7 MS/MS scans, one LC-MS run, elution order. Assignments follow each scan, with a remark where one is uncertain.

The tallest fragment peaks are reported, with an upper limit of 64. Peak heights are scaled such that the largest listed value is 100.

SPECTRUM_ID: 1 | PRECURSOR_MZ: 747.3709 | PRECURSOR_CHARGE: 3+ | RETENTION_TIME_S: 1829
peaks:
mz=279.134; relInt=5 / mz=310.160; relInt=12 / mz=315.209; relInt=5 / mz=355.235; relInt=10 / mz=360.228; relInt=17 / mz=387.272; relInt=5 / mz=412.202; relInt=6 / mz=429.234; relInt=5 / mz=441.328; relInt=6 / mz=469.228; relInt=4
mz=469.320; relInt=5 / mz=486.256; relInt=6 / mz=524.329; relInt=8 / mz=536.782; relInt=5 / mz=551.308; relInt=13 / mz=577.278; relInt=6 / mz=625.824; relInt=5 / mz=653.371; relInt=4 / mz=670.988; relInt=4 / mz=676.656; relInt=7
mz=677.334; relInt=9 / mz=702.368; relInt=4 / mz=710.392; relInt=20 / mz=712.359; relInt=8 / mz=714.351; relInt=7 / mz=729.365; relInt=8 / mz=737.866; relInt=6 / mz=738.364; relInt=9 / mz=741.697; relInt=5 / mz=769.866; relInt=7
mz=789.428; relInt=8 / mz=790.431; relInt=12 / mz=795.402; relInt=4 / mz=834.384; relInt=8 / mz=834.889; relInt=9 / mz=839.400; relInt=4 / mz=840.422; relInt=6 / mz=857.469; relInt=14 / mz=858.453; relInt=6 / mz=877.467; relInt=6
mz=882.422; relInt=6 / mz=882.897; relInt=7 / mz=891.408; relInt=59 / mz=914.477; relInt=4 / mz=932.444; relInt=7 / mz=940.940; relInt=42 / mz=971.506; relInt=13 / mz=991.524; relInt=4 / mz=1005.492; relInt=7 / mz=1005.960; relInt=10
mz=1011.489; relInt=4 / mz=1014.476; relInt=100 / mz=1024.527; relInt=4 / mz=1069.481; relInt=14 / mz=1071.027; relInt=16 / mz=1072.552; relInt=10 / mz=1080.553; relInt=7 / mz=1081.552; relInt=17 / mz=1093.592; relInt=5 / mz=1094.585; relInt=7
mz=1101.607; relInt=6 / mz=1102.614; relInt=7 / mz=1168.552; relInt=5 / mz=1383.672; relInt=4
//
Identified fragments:
  387.272 y3 +LVR
  524.329 y4 +H
  653.371 y5 +E
  710.392 y6 +G
  857.469 y7 +F
  429.234 y7(2+)
  971.506 y8 +N
  486.256 y8(2+)
  1072.552 y9 +T
  536.782 y9(2+)
  712.359 y12(2+) +TE(na)V
  769.866 y13(2+) +D
  834.384 y14(2+) +E
  891.408 y15(2+) +N
  940.940 y16(2+) +V
  1014.476 y17(2+) +F
  676.656 y17(3+)
  1071.027 y18(2+) +L
  714.351 y18(3+)
  360.228 b3 +VLF
  1069.481 b9
  1168.552 b10 +V
  882.897 y15-17(2+)
  1005.960 y17-17(2+)
  741.697 p-17(3+)
  834.889 y14(2+) 13C
Peptide: VLFVNEDTEVTNFGEHLVR + a sodium ion in place of a proton (+21.982 Da) (site open)
Reliability: 90%

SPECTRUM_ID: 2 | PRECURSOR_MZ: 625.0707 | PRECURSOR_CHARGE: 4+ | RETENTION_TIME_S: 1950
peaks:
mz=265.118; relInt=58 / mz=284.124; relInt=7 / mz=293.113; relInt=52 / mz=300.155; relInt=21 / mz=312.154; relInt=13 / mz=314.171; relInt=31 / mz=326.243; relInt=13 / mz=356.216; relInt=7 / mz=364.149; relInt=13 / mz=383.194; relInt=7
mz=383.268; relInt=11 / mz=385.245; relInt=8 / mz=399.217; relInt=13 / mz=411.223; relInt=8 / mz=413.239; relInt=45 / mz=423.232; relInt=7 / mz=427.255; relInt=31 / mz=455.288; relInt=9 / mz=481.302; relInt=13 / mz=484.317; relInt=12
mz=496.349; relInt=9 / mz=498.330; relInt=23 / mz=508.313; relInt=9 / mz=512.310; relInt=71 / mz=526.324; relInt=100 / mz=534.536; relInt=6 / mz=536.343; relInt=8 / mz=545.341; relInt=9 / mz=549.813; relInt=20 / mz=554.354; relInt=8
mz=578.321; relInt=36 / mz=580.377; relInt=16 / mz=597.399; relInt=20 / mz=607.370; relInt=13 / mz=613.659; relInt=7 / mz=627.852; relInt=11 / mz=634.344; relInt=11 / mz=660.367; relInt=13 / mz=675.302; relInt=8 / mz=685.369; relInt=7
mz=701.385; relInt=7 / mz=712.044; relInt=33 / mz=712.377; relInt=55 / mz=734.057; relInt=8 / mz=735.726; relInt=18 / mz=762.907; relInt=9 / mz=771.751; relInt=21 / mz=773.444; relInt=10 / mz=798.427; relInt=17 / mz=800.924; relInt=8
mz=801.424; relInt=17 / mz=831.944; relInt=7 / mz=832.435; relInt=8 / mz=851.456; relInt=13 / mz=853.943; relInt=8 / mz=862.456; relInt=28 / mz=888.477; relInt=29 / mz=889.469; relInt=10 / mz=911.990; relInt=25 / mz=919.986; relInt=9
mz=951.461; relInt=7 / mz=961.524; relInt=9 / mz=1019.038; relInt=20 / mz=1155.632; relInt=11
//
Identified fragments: -
Peptide: no peptide assigned

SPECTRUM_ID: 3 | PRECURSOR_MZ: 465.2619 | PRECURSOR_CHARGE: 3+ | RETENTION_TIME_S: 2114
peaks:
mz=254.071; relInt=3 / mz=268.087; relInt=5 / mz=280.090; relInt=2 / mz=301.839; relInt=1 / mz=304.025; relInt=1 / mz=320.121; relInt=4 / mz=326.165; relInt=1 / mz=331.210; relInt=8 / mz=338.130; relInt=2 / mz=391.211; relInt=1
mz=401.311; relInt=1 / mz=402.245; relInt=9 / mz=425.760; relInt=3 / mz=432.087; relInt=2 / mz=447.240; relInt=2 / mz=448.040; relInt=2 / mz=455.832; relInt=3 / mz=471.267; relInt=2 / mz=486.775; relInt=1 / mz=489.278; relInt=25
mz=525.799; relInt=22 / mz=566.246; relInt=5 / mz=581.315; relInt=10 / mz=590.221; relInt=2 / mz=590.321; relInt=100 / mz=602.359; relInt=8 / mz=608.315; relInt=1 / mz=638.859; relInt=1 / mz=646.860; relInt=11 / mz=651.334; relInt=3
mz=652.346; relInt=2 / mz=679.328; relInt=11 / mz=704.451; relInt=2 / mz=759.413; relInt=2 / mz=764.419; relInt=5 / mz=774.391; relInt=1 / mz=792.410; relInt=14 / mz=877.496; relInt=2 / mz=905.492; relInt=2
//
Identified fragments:
  331.210 y3 +VGR
  402.245 y4 +A
  489.278 y5 +S
  602.359 y6 +L
  525.799 y10(2+)
  590.321 y11(2+) +E
  646.860 y12(2+) +L
  566.246 b5
  679.328 b6 +I
  792.410 b7 +L
  905.492 b8 +L
  471.267 y5-18
  581.315 y11-18(2+)
  651.334 a6
  764.419 a7
  877.496 a8
Peptide: TLEAEILLSAVGR and a sodium ion in place of a proton (+21.982 Da), position not fixed by the fragments
Reliability: 90%

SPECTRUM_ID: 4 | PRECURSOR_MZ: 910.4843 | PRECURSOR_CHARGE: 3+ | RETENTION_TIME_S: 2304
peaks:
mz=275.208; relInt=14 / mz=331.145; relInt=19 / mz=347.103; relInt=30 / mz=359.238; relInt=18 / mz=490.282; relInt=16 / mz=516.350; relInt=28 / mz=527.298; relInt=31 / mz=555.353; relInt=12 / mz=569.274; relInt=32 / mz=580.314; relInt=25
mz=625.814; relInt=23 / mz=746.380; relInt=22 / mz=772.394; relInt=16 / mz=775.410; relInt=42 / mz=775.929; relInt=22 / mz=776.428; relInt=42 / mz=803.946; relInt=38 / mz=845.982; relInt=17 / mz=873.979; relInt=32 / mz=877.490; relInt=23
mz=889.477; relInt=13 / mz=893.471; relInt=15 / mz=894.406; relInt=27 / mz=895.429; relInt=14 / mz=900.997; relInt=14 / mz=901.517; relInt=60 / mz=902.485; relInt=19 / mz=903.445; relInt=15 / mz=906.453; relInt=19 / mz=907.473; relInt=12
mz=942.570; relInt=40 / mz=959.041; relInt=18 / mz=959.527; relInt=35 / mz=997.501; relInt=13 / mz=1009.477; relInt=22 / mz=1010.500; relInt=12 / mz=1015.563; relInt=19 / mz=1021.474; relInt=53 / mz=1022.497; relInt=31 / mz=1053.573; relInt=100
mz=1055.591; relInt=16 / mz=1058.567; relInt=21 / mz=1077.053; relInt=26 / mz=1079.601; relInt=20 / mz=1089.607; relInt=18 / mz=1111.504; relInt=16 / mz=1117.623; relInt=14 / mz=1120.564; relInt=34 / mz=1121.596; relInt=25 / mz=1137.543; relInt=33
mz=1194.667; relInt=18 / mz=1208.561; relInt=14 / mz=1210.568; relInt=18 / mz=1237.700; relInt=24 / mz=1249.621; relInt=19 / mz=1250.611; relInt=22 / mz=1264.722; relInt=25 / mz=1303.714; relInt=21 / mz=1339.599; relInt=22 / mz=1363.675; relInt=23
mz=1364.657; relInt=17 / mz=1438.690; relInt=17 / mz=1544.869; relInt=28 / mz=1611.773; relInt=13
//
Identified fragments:
  527.298 y4
  1053.573 y9
  1237.700 y11 +AI
  580.314 b6
  1009.477 b9 +DWQ
  1137.543 b10 +Q
  1250.611 b11 +L
Peptide: TPNPAVDWQQLQIAIPTQVTPWPK isolated at M+1
Reliability: 85%
Mods: none | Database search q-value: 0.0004 | Protein's organism: Myxococcus xanthus | Stretches of unproven order: T1-V6, D7-Q9, Q12-I13, A14-I15, P16-T20, P21-K24

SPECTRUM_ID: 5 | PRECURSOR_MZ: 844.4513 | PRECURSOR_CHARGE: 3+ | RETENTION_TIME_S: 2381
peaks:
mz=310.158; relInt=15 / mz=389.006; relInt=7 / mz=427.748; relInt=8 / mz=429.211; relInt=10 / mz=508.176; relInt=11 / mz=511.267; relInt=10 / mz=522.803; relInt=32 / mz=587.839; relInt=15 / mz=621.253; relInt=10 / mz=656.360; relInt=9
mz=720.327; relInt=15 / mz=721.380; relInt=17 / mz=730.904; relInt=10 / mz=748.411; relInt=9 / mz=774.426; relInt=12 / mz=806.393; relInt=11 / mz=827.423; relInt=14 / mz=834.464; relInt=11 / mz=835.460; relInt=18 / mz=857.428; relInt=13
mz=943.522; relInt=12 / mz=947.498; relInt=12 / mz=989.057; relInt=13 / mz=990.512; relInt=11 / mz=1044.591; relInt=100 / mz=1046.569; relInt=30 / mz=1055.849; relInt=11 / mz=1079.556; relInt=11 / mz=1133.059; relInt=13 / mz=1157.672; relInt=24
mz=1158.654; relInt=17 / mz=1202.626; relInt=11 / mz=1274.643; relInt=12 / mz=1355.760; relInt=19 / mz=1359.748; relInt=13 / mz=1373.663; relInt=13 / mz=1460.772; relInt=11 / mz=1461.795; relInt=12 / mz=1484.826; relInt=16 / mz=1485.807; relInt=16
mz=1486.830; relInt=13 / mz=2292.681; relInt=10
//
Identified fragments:
  721.380 y7
  834.464 y8 +I
  1044.591 y10 +PL
  522.803 y10(2+)
  1157.672 y11 +L
  1484.826 y16
  508.176 b5
  621.253 b6 +I
  720.327 b7 +V
  1373.663 b15
Peptide: GSM(ox)SEIVNIVGGGGVLPLITSEVASK isolated at M+1
Reliability: 90%
Mods: oxidation on M3 | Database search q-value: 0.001 | Stretches of unproven order: G1-E5, N8-V10, G11-V15, P17-L18, T20-K26

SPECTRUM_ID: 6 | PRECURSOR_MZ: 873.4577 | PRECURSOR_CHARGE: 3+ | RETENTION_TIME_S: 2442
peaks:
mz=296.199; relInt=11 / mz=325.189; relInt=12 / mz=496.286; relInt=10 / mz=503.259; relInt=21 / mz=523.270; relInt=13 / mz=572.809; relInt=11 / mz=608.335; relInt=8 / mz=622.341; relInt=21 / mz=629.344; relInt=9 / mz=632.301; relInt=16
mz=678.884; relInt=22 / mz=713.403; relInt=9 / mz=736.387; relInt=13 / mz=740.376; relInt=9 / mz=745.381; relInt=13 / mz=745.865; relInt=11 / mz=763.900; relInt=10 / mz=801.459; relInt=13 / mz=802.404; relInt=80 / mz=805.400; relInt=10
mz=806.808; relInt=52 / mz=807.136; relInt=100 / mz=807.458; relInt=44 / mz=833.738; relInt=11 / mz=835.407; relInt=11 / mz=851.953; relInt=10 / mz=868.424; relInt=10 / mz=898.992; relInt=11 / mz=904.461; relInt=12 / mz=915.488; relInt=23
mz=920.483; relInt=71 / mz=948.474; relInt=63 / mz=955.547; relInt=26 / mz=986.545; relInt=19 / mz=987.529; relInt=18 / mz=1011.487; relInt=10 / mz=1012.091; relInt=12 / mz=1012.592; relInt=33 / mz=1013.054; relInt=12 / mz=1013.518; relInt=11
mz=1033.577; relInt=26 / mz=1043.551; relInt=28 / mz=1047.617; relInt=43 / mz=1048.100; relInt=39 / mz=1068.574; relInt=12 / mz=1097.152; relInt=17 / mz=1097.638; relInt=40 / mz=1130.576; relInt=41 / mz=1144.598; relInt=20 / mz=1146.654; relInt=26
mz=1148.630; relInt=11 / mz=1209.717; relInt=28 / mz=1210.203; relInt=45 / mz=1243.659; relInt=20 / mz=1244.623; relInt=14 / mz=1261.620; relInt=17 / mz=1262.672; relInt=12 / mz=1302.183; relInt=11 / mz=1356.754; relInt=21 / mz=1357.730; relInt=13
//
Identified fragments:
  503.259 y5
  632.301 y6 +E
  745.381 y7 +L
  802.404 y8 +G
  915.488 y9 +L
  986.545 y10 +A
  1043.551 y11 +G
  1130.576 y12 +S
  1261.620 y13 +M
  835.407 b7
  948.474 b8 +I
  523.270 b9(2+) +P
  1144.598 b10 +V
  572.809 b10(2+)
  1243.659 b11 +V
  622.341 b11(2+)
  1356.754 b12 +L
  678.884 b12(2+)
  851.953 b16(2+)
  920.483 a8
  296.199 internal-PVV
Peptide: IRESDAYIPVVLMSGALGLEAGEAR isolated at M+1
Reliability: 99%
Mods: none | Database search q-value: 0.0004 | Protein's organism: Myxococcus xanthus | Stretches of unproven order: I1-Y7, A21-R25

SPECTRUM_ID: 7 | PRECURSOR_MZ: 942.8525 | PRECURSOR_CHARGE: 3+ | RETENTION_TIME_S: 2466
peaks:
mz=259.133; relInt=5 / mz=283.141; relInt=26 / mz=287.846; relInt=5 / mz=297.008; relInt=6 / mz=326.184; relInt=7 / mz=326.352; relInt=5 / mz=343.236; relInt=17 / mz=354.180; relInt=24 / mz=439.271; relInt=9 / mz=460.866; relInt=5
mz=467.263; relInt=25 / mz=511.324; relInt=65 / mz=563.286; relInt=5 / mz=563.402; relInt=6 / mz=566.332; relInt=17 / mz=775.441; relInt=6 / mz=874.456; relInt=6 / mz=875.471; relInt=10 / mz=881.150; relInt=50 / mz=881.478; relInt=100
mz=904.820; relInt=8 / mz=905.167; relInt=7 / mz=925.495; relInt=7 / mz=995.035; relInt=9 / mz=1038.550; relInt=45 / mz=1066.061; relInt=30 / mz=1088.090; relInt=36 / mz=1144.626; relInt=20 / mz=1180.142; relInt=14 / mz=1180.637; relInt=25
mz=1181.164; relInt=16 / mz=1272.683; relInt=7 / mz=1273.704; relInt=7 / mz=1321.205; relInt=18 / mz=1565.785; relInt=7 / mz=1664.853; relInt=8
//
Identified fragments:
  343.236 y3 +PVK
  511.324 y5 +PA
  995.035 y18(2+)
  1038.550 y19(2+) +S
  1088.090 y20(2+) +V
  1144.626 y21(2+) +L
  1180.142 y22(2+) +A
  1272.683 y24(2+) +GQ
  1321.205 y25(2+) +P
  904.820 y26(3+) +A
  467.263 b5
  283.141 internal-PGQ
  566.332 internal-PGQALV
  1180.637 y22(2+) 13C
Peptide: LAPGQALVSFSNFTRPLMVAVDPAPVK isolated at M+1
Reliability: 90%
Mods: none | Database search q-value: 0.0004 | Stretches of unproven order: G4-Q5, F10-D22, P23-A24, P25-K27

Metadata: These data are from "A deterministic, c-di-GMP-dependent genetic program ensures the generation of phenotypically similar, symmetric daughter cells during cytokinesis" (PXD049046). The sample under study is from Myxococcus xanthus. Experimental condition: material: cells; treatment: biotin 100 µM and cephalexin 35 µg/ml; time: 4 h; medium: 1% CTT liquid medium; extract: streptavidin enrichment of biotinylated proteins, on-bead tryptic digest. Enzymatic digestion was performed using trypsin. Which instrument and fragmentation? Orbitrap Exploris 480 and HCD.